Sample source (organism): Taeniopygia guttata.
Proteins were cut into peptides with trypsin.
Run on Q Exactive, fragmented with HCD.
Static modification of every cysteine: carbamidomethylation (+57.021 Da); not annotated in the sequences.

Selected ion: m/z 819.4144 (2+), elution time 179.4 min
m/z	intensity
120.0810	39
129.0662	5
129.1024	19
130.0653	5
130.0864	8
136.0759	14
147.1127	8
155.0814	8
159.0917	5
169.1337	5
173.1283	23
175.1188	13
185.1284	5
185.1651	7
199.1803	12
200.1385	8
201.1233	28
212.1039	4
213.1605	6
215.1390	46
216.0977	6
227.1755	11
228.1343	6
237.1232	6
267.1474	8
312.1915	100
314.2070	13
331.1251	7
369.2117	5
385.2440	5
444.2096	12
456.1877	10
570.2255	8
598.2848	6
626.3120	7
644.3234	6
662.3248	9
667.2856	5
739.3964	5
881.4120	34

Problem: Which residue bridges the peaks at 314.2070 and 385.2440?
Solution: That is a gap of 71.0370, so it matches alanine (A) (residue mass 71.0371).

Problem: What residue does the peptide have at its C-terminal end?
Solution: Valine [V].

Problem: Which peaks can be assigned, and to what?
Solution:
y3	312.1915
y2	215.1390
y9	881.4120
b2	201.1233
a2	173.1283
b3	314.2070
internal PWGD	456.1877
internal GP	155.0814
internal PWGDGG	570.2255
internal AGSD	331.1251
internal VL-28	185.1651
b7-18	626.3120
internal AGS	216.0977
internal VL	213.1605
b7	644.3234
y7	598.2848
y4	369.2117
immonium W	159.0917
b4	385.2440
b8-18	739.3964
internal LA	185.1284
internal AG	129.0662
internal GGP	212.1039

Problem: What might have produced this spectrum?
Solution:
1. TVLAGSDLPWGDGGPPV	0.99

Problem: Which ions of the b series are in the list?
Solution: b2, b3, b4 and b7.